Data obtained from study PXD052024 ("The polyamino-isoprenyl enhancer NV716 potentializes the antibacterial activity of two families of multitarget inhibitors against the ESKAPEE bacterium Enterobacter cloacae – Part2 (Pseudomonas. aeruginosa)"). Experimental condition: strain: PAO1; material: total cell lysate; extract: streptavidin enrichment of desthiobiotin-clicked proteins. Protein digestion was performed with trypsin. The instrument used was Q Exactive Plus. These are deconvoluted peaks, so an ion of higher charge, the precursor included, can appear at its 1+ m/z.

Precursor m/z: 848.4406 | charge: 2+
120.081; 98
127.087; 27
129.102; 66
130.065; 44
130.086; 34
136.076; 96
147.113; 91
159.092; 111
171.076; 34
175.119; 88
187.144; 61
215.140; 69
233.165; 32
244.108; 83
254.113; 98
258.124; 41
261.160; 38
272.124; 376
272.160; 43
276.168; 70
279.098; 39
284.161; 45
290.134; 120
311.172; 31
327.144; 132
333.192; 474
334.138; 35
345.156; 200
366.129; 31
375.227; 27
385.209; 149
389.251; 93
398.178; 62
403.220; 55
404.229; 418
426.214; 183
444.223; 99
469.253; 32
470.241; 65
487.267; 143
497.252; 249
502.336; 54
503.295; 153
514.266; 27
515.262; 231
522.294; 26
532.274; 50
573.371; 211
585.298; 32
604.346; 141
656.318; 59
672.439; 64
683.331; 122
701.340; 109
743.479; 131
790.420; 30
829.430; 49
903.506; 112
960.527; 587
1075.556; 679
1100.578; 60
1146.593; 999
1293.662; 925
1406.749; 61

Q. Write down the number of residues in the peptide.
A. It has 16 residues.

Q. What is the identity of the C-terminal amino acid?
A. R (arginine).

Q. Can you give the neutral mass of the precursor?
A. 1694.867 Da, where the mass equals 2 times (m/z − 1.00728).

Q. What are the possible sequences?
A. TSTLFADGC[+57.0215]AVALLTR [0.99]

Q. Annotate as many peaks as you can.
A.
175.119: y1
276.168: y2
389.251: y3
502.336: y4
573.371: y5
672.439: y6
743.479: y7
903.506: y8
960.527: y9
1075.556: y10
1146.593: y11
1293.662: y12
1406.749: y13
290.134: b3
403.220: b4
171.076: b2-H2O
272.124: b3-H2O
385.209: b4-H2O
532.274: b5-H2O
187.144: internal TL-CO
215.140: internal TL
233.165: internal LF-CO
261.160: internal LF
334.138: internal FAD
120.081: F immonium

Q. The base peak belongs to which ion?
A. Ion: y11. m/z: 1146.593. Corresponds to the last 11 residues (ADGCAVALLTR), charge 1+.